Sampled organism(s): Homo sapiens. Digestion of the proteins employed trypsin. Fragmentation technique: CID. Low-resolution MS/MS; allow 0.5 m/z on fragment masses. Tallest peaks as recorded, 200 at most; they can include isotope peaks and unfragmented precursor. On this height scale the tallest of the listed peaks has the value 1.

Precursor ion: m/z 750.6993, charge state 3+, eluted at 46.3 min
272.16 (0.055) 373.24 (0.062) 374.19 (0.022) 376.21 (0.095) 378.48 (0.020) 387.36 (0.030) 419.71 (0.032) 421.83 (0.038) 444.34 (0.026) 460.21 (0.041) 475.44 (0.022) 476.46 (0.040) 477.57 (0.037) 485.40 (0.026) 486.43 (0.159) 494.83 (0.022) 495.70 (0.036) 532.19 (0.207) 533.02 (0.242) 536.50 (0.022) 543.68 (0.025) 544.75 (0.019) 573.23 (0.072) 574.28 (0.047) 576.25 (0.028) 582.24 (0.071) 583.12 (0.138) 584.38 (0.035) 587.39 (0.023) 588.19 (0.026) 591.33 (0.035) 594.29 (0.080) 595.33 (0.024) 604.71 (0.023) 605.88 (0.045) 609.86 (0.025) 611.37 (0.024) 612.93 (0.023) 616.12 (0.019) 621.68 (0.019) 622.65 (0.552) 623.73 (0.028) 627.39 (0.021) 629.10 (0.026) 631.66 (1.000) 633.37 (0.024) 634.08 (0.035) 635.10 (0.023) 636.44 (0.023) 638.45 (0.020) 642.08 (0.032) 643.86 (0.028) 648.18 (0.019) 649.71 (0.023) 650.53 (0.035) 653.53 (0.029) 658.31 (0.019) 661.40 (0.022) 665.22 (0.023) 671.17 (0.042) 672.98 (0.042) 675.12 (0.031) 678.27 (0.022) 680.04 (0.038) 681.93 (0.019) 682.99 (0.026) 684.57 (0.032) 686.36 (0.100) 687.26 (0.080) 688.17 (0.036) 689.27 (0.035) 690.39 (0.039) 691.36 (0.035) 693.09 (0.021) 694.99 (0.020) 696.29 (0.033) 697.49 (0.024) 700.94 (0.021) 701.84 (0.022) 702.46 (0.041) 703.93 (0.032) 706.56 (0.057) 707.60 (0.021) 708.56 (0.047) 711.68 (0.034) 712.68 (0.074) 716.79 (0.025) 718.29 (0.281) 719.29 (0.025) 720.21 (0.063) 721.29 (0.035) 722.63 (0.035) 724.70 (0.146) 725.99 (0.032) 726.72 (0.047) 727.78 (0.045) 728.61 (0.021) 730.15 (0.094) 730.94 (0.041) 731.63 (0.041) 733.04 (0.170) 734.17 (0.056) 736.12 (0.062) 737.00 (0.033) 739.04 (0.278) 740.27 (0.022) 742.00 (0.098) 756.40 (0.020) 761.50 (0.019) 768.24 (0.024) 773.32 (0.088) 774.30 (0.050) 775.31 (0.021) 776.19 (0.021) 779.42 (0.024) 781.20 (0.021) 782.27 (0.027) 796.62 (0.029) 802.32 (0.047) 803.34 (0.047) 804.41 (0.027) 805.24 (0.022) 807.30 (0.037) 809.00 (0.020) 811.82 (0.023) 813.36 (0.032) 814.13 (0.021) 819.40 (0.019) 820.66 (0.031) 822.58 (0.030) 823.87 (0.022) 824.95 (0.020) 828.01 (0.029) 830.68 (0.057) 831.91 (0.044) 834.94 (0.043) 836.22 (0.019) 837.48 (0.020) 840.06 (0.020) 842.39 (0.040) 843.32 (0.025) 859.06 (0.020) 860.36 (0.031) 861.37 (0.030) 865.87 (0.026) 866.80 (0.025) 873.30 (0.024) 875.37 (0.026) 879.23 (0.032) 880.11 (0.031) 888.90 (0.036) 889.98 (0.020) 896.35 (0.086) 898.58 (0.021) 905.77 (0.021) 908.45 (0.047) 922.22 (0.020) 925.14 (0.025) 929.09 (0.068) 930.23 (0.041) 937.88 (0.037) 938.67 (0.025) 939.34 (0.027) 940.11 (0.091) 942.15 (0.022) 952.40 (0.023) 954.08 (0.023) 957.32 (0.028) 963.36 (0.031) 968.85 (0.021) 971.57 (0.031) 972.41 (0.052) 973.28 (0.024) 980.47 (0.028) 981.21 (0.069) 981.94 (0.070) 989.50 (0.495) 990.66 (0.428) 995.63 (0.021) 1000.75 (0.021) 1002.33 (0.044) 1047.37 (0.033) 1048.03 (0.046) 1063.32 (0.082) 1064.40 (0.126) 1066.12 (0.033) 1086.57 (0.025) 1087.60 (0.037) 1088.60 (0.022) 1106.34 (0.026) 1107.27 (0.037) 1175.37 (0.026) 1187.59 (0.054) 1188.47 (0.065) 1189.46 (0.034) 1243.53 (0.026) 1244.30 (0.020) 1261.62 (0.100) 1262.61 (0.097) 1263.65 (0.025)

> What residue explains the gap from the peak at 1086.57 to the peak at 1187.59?
It works out to 101.02, which fits threonine (T) (residue mass 101.05).

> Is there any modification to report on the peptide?
Modified: yes (a TMT 6/10/11-plex tag on the N-terminus).

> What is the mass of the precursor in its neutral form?
The calculation (m/z − 1.00728) × 3 returns 2249.076 Da.

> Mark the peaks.
  272.16 y2 +PR
  373.24 y3 +T
  460.21 y4 +S
  1063.32 y9
  532.19 y9²⁺
  583.12 y10²⁺ +T
  1261.62 y11 +P
  631.66 y11²⁺
  739.04 y13²⁺ +SE
  444.34 b2 +(+229.16)-TI
  686.36 b4 +EI
  773.32 b5 +S
  989.50 b7 +SE
  1086.57 b8 +P
  1187.59 b9 +T
  594.29 b9²⁺
  896.35 b14²⁺
  730.15 y13-H2O²⁺
  622.65 y11-H2O²⁺ or y11-NH3²⁺
  374.19 y3 M+1
  774.30 b5 M+1
  1262.61 y11 M+1

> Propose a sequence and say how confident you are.
(+229.16)-TIEISSEPTPMDEMSTPR
Chance of being right: 99%

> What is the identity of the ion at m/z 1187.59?
m/z 1187.59 is labelled b9, which refers to the first 9 residues (TIEISSEPT), charge 1+.

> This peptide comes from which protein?
Microtubule-associated protein 1B (MAP1B, P46821), residues 1123 to 1140.